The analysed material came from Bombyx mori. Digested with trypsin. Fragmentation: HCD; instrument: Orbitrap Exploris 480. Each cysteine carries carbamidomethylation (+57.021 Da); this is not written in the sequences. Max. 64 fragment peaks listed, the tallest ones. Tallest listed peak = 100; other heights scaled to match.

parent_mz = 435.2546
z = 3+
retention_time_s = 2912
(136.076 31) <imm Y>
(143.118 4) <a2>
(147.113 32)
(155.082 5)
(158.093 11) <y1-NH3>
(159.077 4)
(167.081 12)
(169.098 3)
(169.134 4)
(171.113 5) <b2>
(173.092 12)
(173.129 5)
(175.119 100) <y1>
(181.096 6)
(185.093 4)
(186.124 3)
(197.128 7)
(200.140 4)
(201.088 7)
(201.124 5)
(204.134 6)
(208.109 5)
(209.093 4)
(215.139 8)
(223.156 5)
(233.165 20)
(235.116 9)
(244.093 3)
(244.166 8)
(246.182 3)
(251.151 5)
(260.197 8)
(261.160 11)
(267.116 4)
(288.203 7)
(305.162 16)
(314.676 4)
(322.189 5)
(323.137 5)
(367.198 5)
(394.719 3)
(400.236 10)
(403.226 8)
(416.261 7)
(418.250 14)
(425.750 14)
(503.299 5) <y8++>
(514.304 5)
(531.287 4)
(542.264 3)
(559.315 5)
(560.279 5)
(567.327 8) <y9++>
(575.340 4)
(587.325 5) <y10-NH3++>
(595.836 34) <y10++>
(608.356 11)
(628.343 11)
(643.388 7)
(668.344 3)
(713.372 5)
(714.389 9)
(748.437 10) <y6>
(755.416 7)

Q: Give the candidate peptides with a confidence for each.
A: LGQTRPVTIYR
Confidence: almost certain

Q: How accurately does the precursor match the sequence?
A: With a calculated m/z of 435.2542, the error comes to +0.9 ppm.